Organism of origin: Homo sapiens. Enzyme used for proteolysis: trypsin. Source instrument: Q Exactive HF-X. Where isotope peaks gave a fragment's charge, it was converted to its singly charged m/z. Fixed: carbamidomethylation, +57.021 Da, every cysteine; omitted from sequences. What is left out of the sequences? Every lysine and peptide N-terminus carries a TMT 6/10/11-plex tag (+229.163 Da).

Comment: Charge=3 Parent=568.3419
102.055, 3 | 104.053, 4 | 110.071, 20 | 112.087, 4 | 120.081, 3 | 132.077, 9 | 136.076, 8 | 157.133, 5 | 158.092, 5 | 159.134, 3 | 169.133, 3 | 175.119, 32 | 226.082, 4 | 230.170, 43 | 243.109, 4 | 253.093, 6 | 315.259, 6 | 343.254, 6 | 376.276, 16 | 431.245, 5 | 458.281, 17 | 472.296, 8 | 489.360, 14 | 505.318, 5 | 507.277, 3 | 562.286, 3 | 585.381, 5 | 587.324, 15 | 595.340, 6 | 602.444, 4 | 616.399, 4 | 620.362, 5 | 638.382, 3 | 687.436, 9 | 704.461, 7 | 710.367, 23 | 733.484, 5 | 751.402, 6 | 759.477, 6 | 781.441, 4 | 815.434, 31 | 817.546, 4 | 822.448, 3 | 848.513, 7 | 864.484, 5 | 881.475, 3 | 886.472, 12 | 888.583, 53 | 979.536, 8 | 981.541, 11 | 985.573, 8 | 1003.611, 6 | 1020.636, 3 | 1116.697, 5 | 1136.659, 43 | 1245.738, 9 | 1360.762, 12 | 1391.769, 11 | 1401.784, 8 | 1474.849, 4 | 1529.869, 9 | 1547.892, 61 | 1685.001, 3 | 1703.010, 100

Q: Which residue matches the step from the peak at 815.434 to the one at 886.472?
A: With a residue mass of 71.037, alanine (A) matches the gap of 71.038.

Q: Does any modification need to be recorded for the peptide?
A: No reportable modification.

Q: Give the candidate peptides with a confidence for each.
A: {"IDEIDAIATKR": "near certain, 99%"}

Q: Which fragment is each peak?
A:
102.06  imm. E
112.09  imm. R-NH3
158.09  y1-NH3
175.12  y1
230.17  tag ion
315.26  a1
343.25  b1
458.28  b2
587.32  b3
616.40  y3-NH3
687.44  y4-NH3
704.46  y4
815.43  b5
817.55  y5
886.47  b6
888.58  y6
981.54  b7-H2O
1003.61  y7
1116.70  y8
1245.74  y9
1360.76  y10
1703.01  prec

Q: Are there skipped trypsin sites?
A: Missed sites: 1, after K10.

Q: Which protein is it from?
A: 26S proteasome regulatory subunit 6B (PSMC4, P43686), residues 264 to 274.

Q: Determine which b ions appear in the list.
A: b1, b2, b3, b5 and b6.